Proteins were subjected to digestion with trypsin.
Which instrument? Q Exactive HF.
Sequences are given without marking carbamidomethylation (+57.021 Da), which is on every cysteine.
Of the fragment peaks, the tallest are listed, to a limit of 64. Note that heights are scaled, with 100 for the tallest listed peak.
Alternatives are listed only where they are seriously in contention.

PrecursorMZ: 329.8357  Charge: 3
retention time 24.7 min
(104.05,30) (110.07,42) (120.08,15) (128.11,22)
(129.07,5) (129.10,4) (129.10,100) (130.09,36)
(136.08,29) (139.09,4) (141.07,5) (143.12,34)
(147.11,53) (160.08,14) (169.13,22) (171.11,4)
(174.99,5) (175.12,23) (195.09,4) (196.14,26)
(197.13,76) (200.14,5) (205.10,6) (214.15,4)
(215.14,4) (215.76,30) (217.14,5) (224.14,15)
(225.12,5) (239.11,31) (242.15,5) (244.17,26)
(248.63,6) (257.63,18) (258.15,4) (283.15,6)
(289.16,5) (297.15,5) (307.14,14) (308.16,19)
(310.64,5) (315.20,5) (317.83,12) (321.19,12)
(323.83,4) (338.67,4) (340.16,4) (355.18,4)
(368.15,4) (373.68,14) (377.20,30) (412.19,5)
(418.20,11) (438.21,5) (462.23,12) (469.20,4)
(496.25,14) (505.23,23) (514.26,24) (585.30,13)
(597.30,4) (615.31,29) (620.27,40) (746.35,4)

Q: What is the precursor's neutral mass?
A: 986.485 Da, i.e. (m/z − 1.00728) × 3.

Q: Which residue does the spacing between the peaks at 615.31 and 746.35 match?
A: Peak-to-peak difference 131.04; matches methionine (M), residue mass 131.04.

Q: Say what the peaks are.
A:
m/z 147.11: y1 +K
m/z 377.20: y3 +TE
m/z 514.26: y4 +H
m/z 257.63: y4++
m/z 615.31: y5 +T
m/z 308.16: y5++
m/z 746.35: y6 +M
m/z 373.68: y6++
m/z 242.15: b2 +QL
m/z 129.10: y1-H2O
m/z 130.09: y1-NH3
m/z 258.15: y2-H2O
m/z 496.25: y4-H2O
m/z 248.63: y4-H2O++
m/z 597.30: y5-H2O
m/z 224.14: b2-H2O
m/z 225.12: b2-NH3
m/z 355.18: b3-H2O
m/z 297.15: b5-H2O++
m/z 412.19: b7-H2O++
m/z 214.15: a2
m/z 323.83: prec-H2O+++
m/z 340.16: internal THT
m/z 368.15: internal HTE
m/z 469.20: internal THTE
m/z 104.05: imm. M
m/z 110.07: imm. H

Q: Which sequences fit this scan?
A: QLMTHTEK (prob. 0.99)

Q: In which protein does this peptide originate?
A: Mcp-domain signal transduction protein (NAMH_0441, B9L8A2, Nautilia profundicola), residues 345 to 352.